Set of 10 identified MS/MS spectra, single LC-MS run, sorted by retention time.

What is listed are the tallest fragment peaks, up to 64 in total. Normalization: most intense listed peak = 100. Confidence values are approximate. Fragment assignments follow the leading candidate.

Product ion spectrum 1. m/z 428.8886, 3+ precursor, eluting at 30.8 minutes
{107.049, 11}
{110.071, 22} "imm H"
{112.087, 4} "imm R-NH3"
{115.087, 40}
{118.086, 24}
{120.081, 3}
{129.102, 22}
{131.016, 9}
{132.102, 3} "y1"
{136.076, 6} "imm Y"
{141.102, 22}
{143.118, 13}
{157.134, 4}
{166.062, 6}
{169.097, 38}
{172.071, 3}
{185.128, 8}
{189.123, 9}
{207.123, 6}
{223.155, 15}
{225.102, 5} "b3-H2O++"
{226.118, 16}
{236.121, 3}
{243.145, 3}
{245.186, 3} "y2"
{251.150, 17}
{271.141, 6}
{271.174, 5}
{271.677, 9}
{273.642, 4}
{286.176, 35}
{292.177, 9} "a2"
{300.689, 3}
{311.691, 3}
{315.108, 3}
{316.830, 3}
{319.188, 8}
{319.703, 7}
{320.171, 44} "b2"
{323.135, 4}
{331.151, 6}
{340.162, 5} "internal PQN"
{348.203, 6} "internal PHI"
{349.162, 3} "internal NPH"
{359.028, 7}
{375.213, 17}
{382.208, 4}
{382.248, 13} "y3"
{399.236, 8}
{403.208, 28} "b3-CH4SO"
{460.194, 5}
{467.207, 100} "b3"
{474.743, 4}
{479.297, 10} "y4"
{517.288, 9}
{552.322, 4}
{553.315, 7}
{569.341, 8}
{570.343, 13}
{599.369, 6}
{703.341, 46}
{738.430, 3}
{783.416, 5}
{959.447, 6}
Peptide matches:
1) RYM(ox)PQNPHII: confident

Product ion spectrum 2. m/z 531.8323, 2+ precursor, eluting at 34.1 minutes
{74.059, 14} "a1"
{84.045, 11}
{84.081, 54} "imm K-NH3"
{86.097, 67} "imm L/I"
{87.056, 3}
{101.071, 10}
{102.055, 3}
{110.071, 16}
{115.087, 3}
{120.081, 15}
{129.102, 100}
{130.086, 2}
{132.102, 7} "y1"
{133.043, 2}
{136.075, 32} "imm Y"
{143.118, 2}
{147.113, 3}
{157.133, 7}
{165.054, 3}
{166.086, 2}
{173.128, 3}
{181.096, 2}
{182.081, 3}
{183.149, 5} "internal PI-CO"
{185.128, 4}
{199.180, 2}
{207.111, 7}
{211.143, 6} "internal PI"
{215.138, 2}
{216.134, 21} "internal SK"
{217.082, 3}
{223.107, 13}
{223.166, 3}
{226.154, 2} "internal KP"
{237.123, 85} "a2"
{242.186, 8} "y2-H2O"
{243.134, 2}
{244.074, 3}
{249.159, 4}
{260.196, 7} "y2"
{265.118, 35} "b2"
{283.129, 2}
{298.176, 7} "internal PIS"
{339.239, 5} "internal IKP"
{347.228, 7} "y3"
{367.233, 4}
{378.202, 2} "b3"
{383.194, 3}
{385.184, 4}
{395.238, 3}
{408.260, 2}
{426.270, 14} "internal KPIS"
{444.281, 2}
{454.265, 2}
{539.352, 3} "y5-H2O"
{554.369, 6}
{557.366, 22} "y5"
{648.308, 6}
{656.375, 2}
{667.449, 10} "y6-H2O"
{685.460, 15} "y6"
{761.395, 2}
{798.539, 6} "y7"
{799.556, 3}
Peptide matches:
1) TYIKPISKL: confident

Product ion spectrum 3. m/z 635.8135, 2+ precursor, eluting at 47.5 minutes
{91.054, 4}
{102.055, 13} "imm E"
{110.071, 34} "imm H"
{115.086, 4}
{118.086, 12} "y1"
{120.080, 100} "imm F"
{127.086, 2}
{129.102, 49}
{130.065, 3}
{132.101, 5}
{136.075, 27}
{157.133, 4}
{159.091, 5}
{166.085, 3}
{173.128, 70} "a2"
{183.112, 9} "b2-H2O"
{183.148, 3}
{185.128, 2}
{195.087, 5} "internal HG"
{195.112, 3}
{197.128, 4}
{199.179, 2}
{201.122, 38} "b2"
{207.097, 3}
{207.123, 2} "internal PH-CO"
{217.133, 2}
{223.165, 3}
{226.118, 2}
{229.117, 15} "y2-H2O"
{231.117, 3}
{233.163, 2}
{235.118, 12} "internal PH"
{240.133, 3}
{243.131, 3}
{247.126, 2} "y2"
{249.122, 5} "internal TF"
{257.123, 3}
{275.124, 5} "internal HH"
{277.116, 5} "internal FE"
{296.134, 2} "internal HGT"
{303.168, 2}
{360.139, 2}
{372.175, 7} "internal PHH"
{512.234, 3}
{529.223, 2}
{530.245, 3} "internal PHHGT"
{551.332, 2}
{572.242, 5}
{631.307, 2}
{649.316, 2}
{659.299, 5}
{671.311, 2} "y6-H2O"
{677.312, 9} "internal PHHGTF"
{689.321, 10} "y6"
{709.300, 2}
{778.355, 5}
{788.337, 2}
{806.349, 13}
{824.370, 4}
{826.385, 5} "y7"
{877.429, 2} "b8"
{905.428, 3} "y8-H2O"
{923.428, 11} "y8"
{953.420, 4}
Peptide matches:
1) SLFPHHGTFEV: confident

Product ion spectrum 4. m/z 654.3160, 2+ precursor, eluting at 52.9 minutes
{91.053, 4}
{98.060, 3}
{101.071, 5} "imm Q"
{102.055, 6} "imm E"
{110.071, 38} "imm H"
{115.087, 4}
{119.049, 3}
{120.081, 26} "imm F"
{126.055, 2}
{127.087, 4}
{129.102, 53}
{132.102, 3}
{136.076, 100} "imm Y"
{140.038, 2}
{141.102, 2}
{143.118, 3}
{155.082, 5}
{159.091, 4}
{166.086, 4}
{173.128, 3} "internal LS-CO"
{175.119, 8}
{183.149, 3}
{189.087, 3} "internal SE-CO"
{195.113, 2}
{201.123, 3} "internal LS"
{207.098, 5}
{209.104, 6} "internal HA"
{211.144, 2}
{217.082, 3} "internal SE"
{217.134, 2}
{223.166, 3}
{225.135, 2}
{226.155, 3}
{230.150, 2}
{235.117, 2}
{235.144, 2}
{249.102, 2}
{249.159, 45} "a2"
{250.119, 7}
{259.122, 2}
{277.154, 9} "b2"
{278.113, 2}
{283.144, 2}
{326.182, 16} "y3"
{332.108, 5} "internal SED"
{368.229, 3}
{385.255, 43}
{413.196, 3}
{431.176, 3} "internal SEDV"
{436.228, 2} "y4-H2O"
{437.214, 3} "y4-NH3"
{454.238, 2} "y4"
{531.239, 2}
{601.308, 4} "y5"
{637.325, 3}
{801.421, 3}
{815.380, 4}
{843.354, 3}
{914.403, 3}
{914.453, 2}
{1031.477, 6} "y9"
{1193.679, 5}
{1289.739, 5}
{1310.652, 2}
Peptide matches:
1) YLSEDVFQHAV: probable

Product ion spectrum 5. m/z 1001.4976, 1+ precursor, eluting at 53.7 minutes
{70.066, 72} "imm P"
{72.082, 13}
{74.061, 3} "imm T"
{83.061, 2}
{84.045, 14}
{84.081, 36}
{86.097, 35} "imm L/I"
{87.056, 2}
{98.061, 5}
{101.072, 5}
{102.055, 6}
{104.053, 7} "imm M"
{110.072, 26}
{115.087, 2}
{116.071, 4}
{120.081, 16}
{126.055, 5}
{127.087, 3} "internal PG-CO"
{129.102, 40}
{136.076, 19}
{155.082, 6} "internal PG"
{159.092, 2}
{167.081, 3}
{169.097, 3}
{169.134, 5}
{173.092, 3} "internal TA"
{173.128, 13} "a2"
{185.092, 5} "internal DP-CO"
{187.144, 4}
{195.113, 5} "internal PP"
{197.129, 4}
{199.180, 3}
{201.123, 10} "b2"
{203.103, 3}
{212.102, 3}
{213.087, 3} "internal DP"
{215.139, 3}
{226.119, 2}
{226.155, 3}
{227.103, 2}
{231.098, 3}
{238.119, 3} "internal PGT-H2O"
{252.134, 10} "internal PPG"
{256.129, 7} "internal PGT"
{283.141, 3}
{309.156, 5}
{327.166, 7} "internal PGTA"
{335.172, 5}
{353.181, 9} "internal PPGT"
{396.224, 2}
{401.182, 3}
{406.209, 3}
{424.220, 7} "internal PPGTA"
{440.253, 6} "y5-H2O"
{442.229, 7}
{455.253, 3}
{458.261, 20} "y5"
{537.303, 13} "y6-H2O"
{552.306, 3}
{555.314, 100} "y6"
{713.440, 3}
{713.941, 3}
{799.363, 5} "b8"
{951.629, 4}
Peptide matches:
1) SLMDPPGTAL: probable

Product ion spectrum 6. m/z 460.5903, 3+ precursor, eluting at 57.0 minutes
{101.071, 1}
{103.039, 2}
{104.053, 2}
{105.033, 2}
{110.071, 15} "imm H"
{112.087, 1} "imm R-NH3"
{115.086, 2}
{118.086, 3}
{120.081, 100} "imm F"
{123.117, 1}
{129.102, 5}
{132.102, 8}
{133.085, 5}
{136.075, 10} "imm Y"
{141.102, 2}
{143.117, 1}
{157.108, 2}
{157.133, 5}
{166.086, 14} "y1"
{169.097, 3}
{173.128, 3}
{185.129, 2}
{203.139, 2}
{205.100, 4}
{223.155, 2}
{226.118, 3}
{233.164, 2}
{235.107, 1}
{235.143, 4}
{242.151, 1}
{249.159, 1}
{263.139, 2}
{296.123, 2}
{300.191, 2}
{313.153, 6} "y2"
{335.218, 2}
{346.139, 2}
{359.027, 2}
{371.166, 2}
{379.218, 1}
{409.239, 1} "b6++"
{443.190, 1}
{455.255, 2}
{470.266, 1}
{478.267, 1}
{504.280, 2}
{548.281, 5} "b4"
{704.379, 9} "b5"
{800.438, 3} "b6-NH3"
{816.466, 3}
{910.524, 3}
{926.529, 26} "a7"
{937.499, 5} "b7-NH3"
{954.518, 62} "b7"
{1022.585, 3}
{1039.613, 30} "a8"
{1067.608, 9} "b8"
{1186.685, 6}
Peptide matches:
1) RYIDRIHIFF: confident

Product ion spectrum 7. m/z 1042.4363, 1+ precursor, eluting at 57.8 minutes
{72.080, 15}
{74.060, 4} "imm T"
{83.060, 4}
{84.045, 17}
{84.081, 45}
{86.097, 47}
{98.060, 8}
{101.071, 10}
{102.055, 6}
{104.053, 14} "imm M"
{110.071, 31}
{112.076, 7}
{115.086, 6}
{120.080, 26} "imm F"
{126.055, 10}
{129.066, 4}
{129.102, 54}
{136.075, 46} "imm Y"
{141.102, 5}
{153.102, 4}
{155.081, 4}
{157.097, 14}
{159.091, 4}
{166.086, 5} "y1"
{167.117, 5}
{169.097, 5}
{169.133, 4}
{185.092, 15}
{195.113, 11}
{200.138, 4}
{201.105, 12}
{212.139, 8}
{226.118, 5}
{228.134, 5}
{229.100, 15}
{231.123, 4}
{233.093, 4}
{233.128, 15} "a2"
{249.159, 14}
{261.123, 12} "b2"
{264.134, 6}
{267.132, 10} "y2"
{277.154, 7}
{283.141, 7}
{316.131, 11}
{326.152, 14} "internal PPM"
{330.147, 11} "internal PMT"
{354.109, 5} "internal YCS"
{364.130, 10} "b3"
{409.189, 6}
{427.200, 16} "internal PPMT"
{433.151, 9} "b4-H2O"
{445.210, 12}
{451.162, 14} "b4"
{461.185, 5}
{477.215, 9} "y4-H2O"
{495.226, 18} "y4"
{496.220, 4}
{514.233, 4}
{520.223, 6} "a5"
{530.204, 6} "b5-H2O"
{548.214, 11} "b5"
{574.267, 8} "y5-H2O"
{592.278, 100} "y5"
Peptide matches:
1) PYCSPPMTF: confident

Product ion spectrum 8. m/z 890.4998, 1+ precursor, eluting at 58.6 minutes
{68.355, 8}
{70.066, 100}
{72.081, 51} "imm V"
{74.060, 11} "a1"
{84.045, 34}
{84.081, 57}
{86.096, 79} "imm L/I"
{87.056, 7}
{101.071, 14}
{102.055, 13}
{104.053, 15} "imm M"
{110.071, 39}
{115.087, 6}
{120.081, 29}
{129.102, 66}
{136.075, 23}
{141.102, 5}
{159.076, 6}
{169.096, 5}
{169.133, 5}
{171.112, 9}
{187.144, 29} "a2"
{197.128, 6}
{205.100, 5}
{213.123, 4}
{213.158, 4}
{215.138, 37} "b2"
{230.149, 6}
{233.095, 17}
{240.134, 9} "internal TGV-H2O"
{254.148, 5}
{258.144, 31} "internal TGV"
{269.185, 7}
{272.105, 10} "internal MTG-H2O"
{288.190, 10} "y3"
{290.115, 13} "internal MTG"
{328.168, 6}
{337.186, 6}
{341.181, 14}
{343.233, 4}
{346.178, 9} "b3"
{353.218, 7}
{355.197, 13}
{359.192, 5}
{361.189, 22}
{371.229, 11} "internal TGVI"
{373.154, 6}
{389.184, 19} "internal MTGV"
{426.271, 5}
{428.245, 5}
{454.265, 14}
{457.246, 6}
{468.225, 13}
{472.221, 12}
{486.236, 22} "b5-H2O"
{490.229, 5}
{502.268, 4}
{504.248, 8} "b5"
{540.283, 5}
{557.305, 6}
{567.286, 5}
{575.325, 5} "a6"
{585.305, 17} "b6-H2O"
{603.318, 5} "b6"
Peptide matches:
1) TIMTGVIGV: confident

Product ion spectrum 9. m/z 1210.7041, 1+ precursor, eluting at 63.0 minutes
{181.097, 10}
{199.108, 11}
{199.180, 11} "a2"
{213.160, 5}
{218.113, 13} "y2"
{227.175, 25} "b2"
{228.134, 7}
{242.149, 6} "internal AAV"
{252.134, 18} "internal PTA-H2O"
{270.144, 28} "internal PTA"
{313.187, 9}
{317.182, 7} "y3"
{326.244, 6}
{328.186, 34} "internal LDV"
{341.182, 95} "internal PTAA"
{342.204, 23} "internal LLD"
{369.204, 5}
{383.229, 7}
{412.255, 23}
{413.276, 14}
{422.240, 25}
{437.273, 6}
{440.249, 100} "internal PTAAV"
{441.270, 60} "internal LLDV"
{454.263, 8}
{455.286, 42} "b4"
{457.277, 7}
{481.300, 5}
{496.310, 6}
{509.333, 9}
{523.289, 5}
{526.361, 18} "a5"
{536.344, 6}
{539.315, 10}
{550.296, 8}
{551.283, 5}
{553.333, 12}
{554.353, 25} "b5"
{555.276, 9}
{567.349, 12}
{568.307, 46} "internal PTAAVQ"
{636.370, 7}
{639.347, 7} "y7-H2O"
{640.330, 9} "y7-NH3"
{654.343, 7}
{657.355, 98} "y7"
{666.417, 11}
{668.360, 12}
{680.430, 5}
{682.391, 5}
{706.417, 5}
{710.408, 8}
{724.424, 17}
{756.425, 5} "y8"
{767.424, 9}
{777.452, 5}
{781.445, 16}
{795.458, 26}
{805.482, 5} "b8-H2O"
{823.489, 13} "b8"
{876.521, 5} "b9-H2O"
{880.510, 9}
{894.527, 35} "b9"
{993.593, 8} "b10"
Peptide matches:
1) LLLDVPTAAVQA: confident

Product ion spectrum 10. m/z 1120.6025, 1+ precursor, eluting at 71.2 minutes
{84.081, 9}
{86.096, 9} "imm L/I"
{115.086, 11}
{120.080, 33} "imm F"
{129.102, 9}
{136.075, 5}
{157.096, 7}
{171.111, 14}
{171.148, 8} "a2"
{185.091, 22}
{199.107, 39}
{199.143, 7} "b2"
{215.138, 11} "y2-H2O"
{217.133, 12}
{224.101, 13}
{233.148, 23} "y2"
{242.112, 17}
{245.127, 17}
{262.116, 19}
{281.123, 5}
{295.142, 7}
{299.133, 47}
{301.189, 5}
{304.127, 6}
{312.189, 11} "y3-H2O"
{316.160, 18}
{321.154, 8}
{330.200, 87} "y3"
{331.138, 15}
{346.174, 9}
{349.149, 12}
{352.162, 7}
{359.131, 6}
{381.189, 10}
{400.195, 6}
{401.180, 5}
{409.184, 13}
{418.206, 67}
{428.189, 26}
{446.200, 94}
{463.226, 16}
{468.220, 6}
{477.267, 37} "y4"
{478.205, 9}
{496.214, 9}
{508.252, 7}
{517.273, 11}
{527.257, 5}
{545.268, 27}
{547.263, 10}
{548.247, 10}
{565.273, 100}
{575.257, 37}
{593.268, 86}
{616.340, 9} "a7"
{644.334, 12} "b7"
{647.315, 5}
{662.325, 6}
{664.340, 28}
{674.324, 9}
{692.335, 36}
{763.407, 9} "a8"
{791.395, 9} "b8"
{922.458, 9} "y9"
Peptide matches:
1) VVPSGGFFPTI: probable

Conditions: Species sampled: Homo sapiens. HLA class I complexes immunoprecipitated from cells with W6/32 antibody; bound peptides eluted and analysed by LC-MS/MS on a Q Exactive. Peptides analyzed as is, no protease digest. The data come from Q Exactive.